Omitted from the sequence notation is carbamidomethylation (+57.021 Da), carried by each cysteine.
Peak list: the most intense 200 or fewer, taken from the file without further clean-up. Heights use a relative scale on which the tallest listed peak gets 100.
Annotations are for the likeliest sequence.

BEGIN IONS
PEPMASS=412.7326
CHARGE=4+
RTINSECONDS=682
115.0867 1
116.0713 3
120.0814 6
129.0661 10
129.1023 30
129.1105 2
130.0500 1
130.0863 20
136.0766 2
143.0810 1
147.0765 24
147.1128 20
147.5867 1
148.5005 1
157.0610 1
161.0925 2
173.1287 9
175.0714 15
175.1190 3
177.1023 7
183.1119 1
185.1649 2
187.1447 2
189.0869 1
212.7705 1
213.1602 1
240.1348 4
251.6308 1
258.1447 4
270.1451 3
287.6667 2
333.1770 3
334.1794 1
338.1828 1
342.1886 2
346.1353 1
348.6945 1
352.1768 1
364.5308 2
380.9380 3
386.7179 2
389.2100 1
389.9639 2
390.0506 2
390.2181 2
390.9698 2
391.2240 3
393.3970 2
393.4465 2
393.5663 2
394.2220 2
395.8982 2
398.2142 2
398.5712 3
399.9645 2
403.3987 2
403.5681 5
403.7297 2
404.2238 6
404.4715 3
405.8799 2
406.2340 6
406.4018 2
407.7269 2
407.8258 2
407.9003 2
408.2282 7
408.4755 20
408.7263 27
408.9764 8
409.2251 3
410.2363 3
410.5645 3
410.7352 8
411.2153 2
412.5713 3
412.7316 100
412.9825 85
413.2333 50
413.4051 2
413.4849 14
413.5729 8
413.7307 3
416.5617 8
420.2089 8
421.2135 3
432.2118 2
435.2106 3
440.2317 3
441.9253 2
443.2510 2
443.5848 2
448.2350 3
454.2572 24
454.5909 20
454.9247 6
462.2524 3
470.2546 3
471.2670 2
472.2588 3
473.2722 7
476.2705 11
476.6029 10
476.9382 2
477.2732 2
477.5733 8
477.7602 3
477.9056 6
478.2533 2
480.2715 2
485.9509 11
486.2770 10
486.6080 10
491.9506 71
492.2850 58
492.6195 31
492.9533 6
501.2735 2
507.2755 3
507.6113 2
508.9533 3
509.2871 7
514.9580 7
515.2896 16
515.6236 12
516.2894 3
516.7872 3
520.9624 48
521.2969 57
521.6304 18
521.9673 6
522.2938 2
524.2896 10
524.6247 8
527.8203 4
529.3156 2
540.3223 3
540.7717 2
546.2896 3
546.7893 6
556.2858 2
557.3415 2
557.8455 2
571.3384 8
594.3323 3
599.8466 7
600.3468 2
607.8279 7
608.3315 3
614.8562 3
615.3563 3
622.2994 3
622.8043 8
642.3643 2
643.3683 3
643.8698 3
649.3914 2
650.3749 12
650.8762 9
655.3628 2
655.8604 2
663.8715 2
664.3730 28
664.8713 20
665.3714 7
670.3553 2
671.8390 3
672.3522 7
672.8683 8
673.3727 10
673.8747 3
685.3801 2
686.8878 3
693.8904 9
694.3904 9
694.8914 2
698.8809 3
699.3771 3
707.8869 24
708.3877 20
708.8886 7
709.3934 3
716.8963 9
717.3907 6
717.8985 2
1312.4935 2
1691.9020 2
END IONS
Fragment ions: y1-H2O (129.1023); y1-NH3 (130.0863); a2 (147.0765); y1 (147.1128); b2-H2O (157.0610); b2 (175.0714); y2-H2O (258.1447); b3-H2O (270.1451); y3 (333.1770); y3 13C (334.1794); int(IHS) (338.1828); y9+++ (364.5308); parent-H2O++++ (408.2282); parent-NH3++++ (408.4755); parent-NH3++++ 13C (408.7263); parent-NH3++++ 13C2 (408.9764); parent-NH3++++ 13C3 (409.2251); b10+++ (410.2363); parent++++ (412.7316); parent++++ 13C (412.9825); parent++++ 13C2 (413.2333); parent++++ 13C3 (413.4849); y10+++ (416.5617); y4 (420.2089); y4 13C (421.2135); y11+++ (454.2572); y11+++ 13C (454.5909); y11+++ 13C2 (454.9247); y8++ (477.7602); y12+++ (491.9506); y12+++ 13C (492.2850); y12+++ 13C2 (492.6195); y12+++ 13C3 (492.9533); b13+++ (501.2735); y13+++ (520.9624); y13+++ 13C (521.2969); y13+++ 13C2 (521.6304); y13+++ 13C3 (521.9673); y9++ (546.2896); b5 (557.3415); b10++ (614.8562); b10++ 13C (615.3563); y6 (670.3553); b12++ (686.8878)
Candidates:
1. SSLIRHQRIHSGEK - 99%
Modified residues: none
Monoisotopic mass: 1646.8965 Da
Precursor error: +2.9 ppm
Bond coverage: 11 of 13
Protein's organism: Homo sapiens
Precursor neutral mass: 1646.901 Da

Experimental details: Sampled organism(s): Homo sapiens. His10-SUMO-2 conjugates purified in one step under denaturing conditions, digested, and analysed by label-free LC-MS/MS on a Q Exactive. Digested with trypsin. For these spectra the fragmentation method was HCD.